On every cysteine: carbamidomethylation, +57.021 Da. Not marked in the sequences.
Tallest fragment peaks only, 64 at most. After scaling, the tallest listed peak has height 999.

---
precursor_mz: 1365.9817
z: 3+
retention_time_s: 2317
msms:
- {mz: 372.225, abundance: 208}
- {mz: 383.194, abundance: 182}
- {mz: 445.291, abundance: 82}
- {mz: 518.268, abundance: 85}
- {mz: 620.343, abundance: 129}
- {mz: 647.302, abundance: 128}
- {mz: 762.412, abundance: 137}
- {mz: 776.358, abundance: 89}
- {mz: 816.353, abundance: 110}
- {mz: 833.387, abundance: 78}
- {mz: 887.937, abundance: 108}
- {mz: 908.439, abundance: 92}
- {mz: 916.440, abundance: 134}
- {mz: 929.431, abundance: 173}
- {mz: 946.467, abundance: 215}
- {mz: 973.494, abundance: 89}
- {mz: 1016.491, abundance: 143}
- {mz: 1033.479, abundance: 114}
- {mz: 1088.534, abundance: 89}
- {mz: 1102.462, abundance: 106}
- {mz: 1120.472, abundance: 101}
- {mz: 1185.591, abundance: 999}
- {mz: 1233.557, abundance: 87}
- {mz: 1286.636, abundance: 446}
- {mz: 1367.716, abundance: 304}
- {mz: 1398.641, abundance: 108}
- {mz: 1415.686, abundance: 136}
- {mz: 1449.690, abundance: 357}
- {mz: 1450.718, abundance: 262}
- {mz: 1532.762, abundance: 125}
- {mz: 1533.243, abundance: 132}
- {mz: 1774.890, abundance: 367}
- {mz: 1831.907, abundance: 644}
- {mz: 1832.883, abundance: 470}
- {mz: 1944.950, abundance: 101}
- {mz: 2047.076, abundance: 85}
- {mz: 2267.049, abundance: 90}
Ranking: {"YLQQNQGLSPDAVNTCNFTLGPDLYTPYYAATFGPAK": 0.90}
Chemical formula: C186H271N45O58S | Calculated monoisotopic mass: 4094.9360 Da | Explained intensity: 55% | Backbone bonds with an ion: 10 of 36 | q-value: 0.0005 | From protein: Bifunctional metallophosphatase/5'-nucleotidase (BHS09_31485, A0AAE6G531) | Protein positions: 575-611 | Neutral mass: 4094.923 Da | Residues the ladder does not order: Y1-T19, P22-L24, T32-F33, G34-K37
Peak labels: 372.225 y4+; 383.194 internal-PDAV; 620.343 y6+; 762.412 y8+; 887.937 y16++; 908.439 y9-NH3+; 916.440 y17++; 1088.534 y10+; 1185.591 y11+; 1286.636 y12+; 1449.690 y13+; 1774.890 y16+; 1831.907 y17+; 1944.950 y18+

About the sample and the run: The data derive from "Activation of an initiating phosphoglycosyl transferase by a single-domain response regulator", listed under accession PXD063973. The sample originates from Myxococcus xanthus DK 1622. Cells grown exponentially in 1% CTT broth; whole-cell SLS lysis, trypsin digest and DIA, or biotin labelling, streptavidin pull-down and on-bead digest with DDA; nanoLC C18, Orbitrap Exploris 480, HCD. Experimental condition: strain: DK1622 background; material: cells. Proteins were digested with trypsin. Peptides were fragmented with HCD and the spectra were recorded on Orbitrap Exploris 480.